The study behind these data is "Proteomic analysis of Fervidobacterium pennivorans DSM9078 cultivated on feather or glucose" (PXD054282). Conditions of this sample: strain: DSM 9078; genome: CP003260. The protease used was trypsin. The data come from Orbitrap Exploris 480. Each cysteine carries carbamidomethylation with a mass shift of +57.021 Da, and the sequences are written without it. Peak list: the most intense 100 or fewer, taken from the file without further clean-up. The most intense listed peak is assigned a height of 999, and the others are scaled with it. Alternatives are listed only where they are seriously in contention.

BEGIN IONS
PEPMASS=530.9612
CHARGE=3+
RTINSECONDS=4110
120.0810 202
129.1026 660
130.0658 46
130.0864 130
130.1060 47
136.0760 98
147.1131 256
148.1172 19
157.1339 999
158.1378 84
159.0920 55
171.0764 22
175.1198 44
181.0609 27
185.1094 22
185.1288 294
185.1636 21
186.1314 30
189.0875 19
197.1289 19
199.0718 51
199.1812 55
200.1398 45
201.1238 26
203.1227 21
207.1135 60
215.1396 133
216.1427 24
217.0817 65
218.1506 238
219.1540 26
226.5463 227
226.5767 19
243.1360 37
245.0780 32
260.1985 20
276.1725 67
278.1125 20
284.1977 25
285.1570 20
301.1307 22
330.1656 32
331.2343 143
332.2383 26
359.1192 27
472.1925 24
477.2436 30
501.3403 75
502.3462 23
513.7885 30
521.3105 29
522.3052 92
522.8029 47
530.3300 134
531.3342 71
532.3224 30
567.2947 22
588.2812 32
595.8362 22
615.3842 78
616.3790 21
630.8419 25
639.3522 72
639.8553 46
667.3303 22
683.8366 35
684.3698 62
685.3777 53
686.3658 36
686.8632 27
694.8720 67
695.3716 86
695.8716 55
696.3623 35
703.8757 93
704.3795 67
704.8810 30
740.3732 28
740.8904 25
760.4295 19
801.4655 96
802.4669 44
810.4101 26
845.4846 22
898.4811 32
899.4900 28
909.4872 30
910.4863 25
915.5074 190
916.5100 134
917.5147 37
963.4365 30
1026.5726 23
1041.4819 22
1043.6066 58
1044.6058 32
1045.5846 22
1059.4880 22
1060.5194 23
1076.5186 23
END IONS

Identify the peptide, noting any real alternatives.
ALESFKNWNGILAK
Confidence: 99%

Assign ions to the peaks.
immonium F (120.0810) | y1-H2O (129.1026) | y1-NH3 (130.0864) | y1-H2O 13C (130.1060) | y1 (147.1131) | y1 13C (148.1172) | a2 (157.1339) | a2 13C (158.1378) | immonium W (159.0920) | b2 (185.1288) | b2 13C (186.1314) | ES-CO internal (189.0875) | ES-H2O internal (199.0718) | y2-H2O (200.1398) | y2-NH3 (201.1238) | LE-CO internal (215.1396) | LE-CO internal 13C (216.1427) | ES internal (217.0817) | y2 (218.1506) | y2 13C (219.1540) | LE internal (243.1360) | FK internal (276.1725) | GIL internal (284.1977) | NGI internal (285.1570) | NW internal (301.1307) | LES internal (330.1656) | y3 (331.2343) | y3 13C (332.2383) | NWNG internal (472.1925) | SFKN internal (477.2436) | y5 (501.3403) | y5 13C (502.3462) | y9-NH3++ (513.7885) | y9++ (522.3052) | y9++ 13C (522.8029) | y10++ (595.8362) | y6 (615.3842) | y11-NH3++ (630.8419) | y11++ (639.3522) | y11++ 13C (639.8553) | y12-H2O++ (694.8720) | y12-H2O++ 13C (695.3716) | y12-H2O++ 13C2 (695.8716) | y12++ (703.8757) | y12++ 13C (704.3795) | y12++ 13C2 (704.8810) | y7 (801.4655) | y7 13C (802.4669) | y8-NH3 (898.4811) | y8-NH3 13C (899.4900) | y8 (915.5074) | y8 13C (916.5100) | y8 13C2 (917.5147) | y9-NH3 (1026.5726) | y9 (1043.6066) | y9 13C (1044.6058)

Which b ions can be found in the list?
b2.

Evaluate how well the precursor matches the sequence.
The calculated m/z is 530.9595, so the error is +3.3 ppm.

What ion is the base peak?
Peak at m/z 157.1339, assigned a2: the first 2 residues (AL), charge 1+, minus CO.